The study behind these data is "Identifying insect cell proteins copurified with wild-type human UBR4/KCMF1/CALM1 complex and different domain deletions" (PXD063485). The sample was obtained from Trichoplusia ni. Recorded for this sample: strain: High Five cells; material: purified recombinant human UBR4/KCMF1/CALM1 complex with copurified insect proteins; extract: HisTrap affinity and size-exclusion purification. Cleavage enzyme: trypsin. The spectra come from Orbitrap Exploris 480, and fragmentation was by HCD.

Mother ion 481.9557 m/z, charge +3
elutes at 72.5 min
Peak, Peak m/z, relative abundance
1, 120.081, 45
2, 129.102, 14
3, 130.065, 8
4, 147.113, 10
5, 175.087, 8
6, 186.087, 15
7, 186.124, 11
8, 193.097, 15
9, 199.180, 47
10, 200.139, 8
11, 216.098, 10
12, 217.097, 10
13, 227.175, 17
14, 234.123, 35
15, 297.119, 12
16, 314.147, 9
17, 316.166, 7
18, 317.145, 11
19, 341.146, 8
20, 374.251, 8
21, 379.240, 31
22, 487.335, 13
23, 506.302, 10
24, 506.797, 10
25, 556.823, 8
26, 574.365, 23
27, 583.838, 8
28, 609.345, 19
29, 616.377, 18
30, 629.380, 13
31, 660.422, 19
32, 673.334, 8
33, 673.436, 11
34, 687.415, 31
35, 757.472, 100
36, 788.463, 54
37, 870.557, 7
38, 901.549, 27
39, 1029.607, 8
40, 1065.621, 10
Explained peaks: 147.113 y_1, 374.251 y_3, 487.335 y_4, 616.377 y_5, 687.415 y_6, 788.463 y_7, 901.549 y_8, 1029.607 y_9, 609.345 y_11(2+), 227.175 b_2, 129.102 y_1-H2O, 506.302 y_9-H2O(2+), 506.797 y_9-NH3(2+), 199.180 a_2, 317.145 TSQ internal
What it could be:
* LLTSQITAELARK (0.99)
PTMs: none
Theoretical neutral mass: 1442.8457 Da
Precursor error: -0.3 ppm
Intensity explained: 41%
Bond coverage: 9 of 12
Protein's organism: Trichoplusia ni
Observed mass: 1442.845 Da
Order taken from the database: T3-S4, A11-R12